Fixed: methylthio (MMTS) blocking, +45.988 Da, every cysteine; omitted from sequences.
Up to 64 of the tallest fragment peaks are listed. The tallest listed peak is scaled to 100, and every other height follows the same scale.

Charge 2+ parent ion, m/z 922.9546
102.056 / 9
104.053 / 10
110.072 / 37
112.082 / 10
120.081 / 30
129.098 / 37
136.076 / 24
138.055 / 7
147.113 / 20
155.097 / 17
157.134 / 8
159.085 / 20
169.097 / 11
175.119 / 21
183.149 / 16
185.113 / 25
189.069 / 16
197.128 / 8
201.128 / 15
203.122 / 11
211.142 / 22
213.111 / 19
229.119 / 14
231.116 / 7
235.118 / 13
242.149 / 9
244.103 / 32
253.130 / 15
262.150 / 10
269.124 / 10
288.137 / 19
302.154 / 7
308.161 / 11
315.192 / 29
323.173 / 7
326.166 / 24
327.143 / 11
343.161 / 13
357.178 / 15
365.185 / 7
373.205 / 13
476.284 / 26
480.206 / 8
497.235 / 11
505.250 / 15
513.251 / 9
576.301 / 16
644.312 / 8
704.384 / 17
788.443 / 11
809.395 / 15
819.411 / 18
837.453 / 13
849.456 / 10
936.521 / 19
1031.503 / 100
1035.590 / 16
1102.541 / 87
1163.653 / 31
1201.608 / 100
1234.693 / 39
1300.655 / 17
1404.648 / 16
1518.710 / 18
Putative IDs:
  GMIDQVVAPDDIDSLTR: 0.99
Monoisotopic mass: 1843.8986 Da
Intensity explained: 31%
Backbone bonds with an ion: 7 of 16
Protein match: Serpin family E member 2 (SERPINE2, A0A8V1ACC3)
Protein positions: 225-241
Order not shown by the fragments: G1-M2, D4-V6, P9-D13, S14-T16
Explained peaks: 1201.608 y11, 1031.503 y9, 1102.541 y10, 476.284 y4, 175.119 y1, 189.069 b2, 357.178 int IDQ, 343.161 int DQV, 104.053 Imm-M, 644.312 b6, 302.154 b3

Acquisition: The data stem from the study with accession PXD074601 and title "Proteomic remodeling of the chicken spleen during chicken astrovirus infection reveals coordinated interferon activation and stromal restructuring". Derived from Gallus gallus. Sample conditions: strain: specific-pathogen-free White Leghorn; material: spleen; time: 4 days post-infection. Peptides were generated by digestion with trypsin. Instrument: Q Exactive.